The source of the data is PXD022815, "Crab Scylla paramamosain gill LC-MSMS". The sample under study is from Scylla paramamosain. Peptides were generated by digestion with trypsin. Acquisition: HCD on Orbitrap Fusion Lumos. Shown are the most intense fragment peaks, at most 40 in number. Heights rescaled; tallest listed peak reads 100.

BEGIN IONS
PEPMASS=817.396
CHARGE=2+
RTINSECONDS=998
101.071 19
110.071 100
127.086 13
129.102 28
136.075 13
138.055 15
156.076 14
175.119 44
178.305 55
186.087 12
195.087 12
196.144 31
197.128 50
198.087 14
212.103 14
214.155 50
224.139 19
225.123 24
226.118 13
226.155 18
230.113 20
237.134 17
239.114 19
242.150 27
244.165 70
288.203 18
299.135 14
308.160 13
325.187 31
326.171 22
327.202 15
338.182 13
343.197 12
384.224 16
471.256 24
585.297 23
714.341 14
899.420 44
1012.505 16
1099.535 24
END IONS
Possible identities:
* QLTQSLGQENSGM[Oxidation]PK [favoured]
Precursor neutral mass: 1632.777 Da
Fragment annotation: 101.071 a1, 129.102 y1-H2O, 214.155 a2, 224.139 b2-H2O, 225.123 b2-NH3, 226.155 y2-H2O, 242.150 b2, 244.165 y2, 325.187 b3-H2O, 326.171 b3-NH3, 327.202 y3-CH4SO, 343.197 b3, 384.224 y4-CH4SO, 471.256 b4, 585.297 y6-CH4SO, 714.341 y7-CH4SO, 899.420 y9-CH4SO, 1012.505 y10-CH4SO, 1099.535 b10